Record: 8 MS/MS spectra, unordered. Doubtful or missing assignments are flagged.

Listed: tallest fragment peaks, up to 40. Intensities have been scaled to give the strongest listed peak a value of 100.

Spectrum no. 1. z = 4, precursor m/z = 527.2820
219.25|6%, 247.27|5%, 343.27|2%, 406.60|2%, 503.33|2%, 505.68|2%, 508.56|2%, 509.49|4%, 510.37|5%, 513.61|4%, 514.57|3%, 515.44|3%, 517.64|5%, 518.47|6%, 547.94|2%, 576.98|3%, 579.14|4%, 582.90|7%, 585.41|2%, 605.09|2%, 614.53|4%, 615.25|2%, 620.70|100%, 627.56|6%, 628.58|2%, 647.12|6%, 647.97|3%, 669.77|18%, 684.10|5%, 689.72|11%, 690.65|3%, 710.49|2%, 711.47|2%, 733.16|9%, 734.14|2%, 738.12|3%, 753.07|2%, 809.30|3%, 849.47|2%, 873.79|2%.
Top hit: no peptide assigned

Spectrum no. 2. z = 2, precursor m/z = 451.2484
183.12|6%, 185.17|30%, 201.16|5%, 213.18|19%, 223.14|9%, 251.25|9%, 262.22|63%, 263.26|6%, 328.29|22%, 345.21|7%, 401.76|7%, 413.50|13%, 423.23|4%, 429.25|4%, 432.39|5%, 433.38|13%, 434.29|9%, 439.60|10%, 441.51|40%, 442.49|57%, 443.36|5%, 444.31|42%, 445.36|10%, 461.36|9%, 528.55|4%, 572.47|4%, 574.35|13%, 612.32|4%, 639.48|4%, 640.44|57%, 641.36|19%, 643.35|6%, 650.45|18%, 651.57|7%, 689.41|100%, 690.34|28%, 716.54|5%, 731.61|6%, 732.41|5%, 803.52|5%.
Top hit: not identified

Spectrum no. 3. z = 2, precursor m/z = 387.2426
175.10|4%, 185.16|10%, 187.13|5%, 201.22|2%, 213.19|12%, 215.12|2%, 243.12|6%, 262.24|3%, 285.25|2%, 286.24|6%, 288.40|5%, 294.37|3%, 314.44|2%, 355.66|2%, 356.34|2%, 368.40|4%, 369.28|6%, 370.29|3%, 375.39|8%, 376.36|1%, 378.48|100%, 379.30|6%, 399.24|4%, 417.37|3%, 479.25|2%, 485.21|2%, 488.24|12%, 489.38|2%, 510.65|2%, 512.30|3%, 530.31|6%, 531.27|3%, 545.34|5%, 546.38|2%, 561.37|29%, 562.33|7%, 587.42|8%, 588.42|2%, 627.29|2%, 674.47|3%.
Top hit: VSVILDK
Match probability: 0.90
Other possibilities: none
Peak identities: 187.13 -> b2+ | 262.24 -> y2+ | 286.24 -> b3+ | 375.39 -> y3+ | 376.36 -> y3+ 13C | 378.48 -> precursor-H2O++ | 399.24 -> b4+ | 488.24 -> y4+ | 489.38 -> y4+ 13C | 512.30 -> b5+ | 587.42 -> y5+ | 588.42 -> y5+ 13C | 674.47 -> y6+

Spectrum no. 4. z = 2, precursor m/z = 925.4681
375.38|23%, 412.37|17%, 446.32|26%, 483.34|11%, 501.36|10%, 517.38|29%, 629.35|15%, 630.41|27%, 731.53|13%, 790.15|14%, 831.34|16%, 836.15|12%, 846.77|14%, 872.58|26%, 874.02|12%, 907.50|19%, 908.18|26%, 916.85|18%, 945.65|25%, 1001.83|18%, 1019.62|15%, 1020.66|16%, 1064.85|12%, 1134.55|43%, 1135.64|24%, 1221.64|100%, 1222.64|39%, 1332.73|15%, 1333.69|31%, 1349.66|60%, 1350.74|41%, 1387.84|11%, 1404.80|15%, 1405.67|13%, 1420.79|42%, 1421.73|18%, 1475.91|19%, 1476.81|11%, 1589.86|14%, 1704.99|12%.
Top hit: no reliable match

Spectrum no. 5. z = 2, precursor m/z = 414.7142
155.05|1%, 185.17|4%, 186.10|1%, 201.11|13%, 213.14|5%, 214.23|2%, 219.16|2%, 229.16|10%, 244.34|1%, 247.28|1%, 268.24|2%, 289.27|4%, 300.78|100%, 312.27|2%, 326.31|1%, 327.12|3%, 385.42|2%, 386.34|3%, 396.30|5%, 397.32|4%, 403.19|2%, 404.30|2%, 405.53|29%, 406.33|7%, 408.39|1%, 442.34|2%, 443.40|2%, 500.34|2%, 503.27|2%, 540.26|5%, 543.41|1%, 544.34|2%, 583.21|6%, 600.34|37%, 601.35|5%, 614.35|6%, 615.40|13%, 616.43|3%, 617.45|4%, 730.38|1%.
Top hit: DLPVDNR
Match probability: 0.65
Other possibilities: something else, probability 0.35
Peak identities: 201.11 -> a2+ | 229.16 -> b2+ | 289.27 -> y2+ | 300.78 -> y5++ | 404.30 -> y3+ | 405.53 -> precursor-H2O++ | 503.27 -> y4+ | 540.26 -> b5+ | 600.34 -> y5+ | 601.35 -> y5+ 13C

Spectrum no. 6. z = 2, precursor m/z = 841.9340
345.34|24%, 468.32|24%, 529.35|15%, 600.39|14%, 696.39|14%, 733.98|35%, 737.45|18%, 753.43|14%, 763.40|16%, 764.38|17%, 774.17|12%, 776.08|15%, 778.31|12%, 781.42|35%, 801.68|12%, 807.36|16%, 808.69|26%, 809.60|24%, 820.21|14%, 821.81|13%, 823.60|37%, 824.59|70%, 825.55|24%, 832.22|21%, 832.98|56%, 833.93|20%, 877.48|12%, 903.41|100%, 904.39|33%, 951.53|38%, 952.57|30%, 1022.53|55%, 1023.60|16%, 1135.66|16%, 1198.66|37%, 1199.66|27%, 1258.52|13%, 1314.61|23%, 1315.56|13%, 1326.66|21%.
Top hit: TDETTLAITHDQPIK
Match probability: 0.99
Other possibilities: none
Peak identities: 468.32 -> y4-NH3+ | 600.39 -> y5+ | 733.98 -> y13++ | 737.45 -> y6+ | 832.98 -> precursor-H2O++ | 951.53 -> y8+ | 1022.53 -> y9+ | 1023.60 -> y9+ 13C | 1135.66 -> y10+ | 1198.66 -> b11+ | 1199.66 -> b11+ 13C | 1326.66 -> b12+

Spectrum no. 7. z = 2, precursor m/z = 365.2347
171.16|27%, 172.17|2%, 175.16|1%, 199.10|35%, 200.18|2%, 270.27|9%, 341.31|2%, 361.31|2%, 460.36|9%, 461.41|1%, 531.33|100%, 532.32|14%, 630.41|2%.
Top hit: VVAVSVR
Match probability: 0.90
Other possibilities: none
Peak identities: 171.16 -> a2+ | 175.16 -> y1+ | 199.10 -> b2+ | 270.27 -> b3+ | 361.31 -> y3+ | 460.36 -> y4+ | 461.41 -> y4+ 13C | 531.33 -> y5+ | 532.32 -> y5+ 13C

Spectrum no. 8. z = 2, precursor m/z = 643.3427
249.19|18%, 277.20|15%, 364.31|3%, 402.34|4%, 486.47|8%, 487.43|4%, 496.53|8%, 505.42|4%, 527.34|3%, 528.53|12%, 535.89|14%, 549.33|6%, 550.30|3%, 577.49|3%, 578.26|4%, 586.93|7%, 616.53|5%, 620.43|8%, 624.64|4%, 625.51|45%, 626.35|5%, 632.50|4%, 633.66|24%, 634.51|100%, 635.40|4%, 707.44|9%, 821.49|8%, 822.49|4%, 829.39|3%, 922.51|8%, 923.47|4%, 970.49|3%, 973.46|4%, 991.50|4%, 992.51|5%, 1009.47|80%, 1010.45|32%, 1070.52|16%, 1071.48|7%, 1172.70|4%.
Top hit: IYSTNSAFAALK
Match probability: 0.99
Other possibilities: none
Peak identities: 249.19 -> a2+ | 277.20 -> b2+ | 364.31 -> b3+ | 402.34 -> y4+ | 496.53 -> y10-H2O++ | 505.42 -> y10++ | 549.33 -> y5+ | 586.93 -> y11++ | 620.43 -> y6+ | 634.51 -> precursor-H2O++ | 707.44 -> y7+ | 821.49 -> y8+ | 822.49 -> y8+ 13C | 922.51 -> y9+ | 923.47 -> y9+ 13C | 991.50 -> y10-H2O+ | 992.51 -> y10-NH3+ | 1009.47 -> y10+ | 1010.45 -> y10+ 13C | 1172.70 -> y11+

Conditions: Organisms in this study: Bathymodiolus thermophilus and Bathymodiolus azoricus. Recorded for this sample: material: gill tissue. Protein digestion was performed with trypsin. Fragment tolerance: 0.5 m/z.